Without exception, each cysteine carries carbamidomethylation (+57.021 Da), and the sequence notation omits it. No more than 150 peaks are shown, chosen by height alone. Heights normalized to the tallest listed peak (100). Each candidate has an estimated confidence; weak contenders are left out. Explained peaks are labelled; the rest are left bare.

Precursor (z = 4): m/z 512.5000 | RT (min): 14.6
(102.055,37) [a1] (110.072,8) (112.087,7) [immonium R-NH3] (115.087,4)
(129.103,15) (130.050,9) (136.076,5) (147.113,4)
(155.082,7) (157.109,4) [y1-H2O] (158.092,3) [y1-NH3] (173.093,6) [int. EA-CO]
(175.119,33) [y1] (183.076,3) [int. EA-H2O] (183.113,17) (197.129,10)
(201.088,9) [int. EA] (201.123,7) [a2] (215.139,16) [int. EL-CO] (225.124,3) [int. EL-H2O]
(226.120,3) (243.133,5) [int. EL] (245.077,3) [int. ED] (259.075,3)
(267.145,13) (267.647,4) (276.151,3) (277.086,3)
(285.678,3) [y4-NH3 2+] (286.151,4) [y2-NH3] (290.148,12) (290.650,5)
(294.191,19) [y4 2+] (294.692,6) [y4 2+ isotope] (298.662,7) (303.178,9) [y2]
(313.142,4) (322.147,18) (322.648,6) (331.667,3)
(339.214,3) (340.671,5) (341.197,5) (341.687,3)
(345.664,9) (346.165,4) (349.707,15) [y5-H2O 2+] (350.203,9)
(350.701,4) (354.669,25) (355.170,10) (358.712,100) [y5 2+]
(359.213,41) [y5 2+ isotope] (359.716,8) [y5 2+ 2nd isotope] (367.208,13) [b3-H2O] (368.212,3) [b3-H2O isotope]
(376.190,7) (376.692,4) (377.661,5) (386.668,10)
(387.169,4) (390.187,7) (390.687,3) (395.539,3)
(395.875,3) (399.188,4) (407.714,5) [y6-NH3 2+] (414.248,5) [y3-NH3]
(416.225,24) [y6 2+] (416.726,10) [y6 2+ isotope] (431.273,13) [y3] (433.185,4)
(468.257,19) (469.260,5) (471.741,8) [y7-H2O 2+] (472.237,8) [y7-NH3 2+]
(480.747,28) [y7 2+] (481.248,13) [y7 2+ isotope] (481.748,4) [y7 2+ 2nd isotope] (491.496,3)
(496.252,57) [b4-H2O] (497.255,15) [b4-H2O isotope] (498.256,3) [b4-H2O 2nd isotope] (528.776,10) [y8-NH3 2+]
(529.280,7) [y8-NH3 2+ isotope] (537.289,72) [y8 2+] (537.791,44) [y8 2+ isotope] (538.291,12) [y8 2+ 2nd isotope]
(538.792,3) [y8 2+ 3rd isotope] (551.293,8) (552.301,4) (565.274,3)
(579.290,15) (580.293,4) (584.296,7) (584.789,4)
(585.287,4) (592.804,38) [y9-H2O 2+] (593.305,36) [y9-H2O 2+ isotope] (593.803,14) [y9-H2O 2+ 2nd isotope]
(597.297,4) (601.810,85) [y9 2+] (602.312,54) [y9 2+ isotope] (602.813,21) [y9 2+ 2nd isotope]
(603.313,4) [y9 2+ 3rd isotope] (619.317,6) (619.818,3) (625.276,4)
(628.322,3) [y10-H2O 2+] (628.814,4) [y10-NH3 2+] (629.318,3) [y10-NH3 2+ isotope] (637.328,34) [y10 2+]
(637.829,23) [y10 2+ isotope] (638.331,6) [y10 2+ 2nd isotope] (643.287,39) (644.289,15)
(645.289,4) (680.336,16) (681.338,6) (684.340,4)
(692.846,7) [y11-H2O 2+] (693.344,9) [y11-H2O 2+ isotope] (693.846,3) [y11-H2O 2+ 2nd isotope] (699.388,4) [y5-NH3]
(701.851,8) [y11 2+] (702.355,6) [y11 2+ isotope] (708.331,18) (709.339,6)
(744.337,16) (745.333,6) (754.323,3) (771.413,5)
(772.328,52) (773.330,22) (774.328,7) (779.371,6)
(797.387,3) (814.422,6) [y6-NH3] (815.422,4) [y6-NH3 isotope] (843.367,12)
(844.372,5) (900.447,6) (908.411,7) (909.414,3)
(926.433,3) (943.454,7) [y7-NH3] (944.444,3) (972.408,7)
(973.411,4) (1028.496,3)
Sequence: Q[Deamidated]VREMEAELEDERKQR, probable
Mods: deamidation on Q1
Chemical formula: C82H139N27O32S
Backbone bonds with an ion: 11 of 15
Protein's organism: Homo sapiens

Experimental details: Species sampled: Homo sapiens. Recorded for this sample: material: primary fibroblasts; treatment: interleukin 1-beta; extract: cytoplasmic fraction; method: Q Exactive, data-dependent, label-free. The protease here was trypsin. Fragmentation = HCD.